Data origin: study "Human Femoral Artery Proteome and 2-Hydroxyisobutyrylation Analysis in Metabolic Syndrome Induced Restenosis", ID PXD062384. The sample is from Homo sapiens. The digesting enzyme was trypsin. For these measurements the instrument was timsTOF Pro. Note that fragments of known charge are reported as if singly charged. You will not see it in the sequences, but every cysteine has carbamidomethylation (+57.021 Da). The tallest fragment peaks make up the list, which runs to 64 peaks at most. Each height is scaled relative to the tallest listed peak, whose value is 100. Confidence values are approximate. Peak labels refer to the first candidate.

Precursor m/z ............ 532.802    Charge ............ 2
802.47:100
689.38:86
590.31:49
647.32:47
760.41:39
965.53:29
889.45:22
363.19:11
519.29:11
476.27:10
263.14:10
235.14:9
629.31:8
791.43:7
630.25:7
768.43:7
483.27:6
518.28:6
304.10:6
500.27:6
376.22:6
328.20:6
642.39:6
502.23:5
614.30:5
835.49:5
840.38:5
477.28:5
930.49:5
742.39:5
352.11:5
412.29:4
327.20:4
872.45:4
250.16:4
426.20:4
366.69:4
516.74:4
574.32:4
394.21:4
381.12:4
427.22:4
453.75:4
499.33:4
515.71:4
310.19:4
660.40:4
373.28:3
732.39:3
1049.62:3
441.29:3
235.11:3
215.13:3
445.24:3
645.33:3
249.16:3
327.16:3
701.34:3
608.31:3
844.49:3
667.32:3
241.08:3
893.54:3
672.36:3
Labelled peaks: {"y7": 802.47, "y6": 689.38, "y5": 590.31, "y8": 965.53, "y3": 363.19, "y4": 476.27, "b2": 263.14, "a2": 235.14, "y8++": 483.27, "b3": 376.22, "LVN internal": 327.20, "y6-NH3": 672.36}
Possible sequences:
1. VYLVNLSEK: almost certain
Bonds covered: 6 of 8; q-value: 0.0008; Protein: Obg-like ATPase 1 (OLA1, Q9NTK5); Protein positions: 226-234; Precursor neutral mass: 1063.589 Da; Peptide ends: one end was not made by the enzyme